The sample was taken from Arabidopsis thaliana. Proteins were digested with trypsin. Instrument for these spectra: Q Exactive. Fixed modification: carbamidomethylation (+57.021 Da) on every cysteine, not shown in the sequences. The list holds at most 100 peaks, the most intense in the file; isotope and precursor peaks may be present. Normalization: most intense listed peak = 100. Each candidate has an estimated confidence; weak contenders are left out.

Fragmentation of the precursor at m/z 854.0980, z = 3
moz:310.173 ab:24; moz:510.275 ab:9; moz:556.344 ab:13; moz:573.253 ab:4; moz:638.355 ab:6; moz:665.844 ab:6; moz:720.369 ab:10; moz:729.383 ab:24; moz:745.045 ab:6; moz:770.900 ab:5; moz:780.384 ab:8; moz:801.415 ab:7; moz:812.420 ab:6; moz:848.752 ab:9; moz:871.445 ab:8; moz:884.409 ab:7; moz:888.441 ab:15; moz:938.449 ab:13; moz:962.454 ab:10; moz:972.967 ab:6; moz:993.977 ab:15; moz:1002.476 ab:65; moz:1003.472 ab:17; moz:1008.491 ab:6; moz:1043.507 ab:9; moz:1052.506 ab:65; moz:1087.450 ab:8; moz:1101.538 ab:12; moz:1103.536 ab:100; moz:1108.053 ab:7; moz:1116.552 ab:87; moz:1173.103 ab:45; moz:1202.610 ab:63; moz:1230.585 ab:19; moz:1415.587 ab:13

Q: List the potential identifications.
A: SQIKVETEGEEKVTNSYQSIYK (firm, 99%)

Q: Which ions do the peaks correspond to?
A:
- 310.17: y2
- 556.34: b5
- 638.36: y5
- 665.84: y11(2+)
- 720.37: b13-18(2+)
- 729.38: b13(2+)
- 770.90: b14-18(2+)
- 801.42: y6
- 871.45: b16-18(2+)
- 888.44: y7
- 938.45: y16(2+)
- 993.98: y17-18(2+)
- 1002.48: y8
- 1003.47: y8 isotope
- 1043.51: y18-18(2+)
- 1052.51: y18(2+)
- 1101.54: b10
- 1103.54: y9
- 1108.05: y19-17(2+)
- 1116.55: y19(2+)
- 1173.10: y20(2+)
- 1202.61: y10
- 1230.59: b11

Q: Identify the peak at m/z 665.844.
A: That peak, m/z 665.844, is y11(2+): the last 11 residues (KVTNSYQSIYK), charge 2+.